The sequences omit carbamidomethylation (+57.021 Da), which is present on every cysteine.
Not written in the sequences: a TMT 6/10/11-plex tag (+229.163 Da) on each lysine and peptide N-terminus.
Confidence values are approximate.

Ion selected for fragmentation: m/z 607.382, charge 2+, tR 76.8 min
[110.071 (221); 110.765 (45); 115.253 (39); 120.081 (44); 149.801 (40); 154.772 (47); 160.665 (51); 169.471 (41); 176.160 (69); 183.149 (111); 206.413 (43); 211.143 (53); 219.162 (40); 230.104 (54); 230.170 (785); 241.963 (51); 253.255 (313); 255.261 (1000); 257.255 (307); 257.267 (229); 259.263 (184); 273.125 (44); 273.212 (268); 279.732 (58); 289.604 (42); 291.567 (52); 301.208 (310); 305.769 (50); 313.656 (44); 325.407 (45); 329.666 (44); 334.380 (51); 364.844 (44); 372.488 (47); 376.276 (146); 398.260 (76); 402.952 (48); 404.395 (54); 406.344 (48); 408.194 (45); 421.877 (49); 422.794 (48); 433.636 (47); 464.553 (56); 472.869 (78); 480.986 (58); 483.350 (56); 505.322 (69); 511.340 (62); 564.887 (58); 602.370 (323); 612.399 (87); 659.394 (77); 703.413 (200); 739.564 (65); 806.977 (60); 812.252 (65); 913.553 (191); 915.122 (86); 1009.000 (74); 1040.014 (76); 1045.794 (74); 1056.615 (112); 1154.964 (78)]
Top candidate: APITPEK - 0.98
Formula: C50[13C]8H98N10[15N]2O15 | Protein match: EF-hand domain-containing protein (MGAL_10B052765, A0A8B6EQ50) | Residues: 66-72
Fragment ions: {"y1": 376.276, "y2": 505.322, "y3": 602.370, "y4": 703.413, "y6": 913.553, "b1": 301.208, "b2": 398.260, "b3": 511.340, "b4": 612.399, "a1": 273.212, "a3": 483.350, "whole tag": 230.170}

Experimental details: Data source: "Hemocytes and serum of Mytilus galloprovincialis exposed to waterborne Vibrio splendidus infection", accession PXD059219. Species: Mytilus galloprovincialis. The digest was prepared with trypsin. The data come from LTQ Orbitrap Elite.